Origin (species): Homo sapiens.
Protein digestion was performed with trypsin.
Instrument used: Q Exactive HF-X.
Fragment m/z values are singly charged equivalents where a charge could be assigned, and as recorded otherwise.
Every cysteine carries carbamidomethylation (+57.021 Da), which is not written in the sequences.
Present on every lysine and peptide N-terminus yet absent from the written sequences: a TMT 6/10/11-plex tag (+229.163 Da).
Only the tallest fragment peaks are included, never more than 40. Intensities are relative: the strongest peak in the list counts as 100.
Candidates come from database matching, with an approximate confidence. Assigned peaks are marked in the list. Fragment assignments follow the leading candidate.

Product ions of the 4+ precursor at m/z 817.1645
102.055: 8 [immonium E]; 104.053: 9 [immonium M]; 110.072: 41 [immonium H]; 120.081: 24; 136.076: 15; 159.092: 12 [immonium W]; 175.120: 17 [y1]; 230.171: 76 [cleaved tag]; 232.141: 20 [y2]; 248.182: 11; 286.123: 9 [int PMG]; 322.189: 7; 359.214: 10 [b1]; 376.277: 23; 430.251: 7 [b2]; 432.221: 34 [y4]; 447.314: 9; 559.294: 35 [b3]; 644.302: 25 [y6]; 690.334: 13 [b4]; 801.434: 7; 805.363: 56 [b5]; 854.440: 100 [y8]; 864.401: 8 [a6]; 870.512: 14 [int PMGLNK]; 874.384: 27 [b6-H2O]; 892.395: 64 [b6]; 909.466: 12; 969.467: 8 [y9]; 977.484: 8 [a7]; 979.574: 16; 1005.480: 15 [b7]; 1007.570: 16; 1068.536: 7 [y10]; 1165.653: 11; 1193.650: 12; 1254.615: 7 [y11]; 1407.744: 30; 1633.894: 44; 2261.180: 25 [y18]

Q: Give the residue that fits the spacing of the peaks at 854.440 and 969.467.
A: Peak-to-peak difference 115.027; matches aspartate (D), residue mass 115.027.

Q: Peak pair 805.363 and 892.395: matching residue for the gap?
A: The residue matching the gap of 87.032 is serine (S), residue mass 87.032.

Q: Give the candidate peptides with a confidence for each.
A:
#1 EAEMDSIPMGLNKHWVDPLPDAEGR (firm, 99%)

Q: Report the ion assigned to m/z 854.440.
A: The annotation at m/z 854.440 is y8, which stands for the last 8 residues (PLPDAEGR), charge 1+.